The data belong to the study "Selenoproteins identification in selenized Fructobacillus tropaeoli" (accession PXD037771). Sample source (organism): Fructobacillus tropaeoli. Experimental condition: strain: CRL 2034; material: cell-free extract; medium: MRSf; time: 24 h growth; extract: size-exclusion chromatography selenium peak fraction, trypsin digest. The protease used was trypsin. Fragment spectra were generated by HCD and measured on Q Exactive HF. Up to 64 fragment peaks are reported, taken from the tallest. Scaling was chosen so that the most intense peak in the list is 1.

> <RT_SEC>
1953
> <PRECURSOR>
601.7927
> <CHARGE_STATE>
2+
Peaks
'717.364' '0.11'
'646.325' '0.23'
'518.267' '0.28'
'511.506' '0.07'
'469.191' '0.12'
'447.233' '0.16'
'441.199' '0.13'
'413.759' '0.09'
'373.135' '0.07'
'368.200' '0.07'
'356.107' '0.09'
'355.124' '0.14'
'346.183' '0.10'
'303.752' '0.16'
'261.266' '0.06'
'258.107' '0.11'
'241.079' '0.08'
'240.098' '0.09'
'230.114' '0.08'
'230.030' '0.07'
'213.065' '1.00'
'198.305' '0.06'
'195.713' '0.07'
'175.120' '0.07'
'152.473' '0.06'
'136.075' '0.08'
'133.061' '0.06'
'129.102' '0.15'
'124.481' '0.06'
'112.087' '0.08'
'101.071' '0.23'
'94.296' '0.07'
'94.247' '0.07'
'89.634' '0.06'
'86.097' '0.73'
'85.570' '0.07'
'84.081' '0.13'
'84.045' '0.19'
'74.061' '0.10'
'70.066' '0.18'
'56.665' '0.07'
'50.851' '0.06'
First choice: QEDLAQATGNR
Est. probability: 0.99
Mods: none
Chemical formula: C47H79N17O20
Monoisotopic mass: 1201.5687 Da
Bond coverage: 8 of 10
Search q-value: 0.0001
Protein: Divalent metal cation transporter MntH (mntH, A0A3F3GZK3)
Position in protein: 99-109
Protein's organism: Fructobacillus tropaeoli
Residues whose order the peaks leave open: Q1-E2, G9-N10
Annotated peaks:
* 175.120 = y1
* 346.183 = y3
* 447.233 = y4
* 518.267 = y5
* 646.325 = y6
* 717.364 = y7
* 258.107 = b2
* 373.135 = b3
* 240.098 = b2-H2O
* 241.079 = b2-NH3
* 355.124 = b3-H2O
* 356.107 = b3-NH3
* 469.191 = b4-NH3
* 101.071 = a1
* 230.114 = a2
* 74.061 = imm(T)
* 84.045 = imm(E-H2O)
* 86.097 = imm(L/I)
* 112.087 = imm(R-NH3)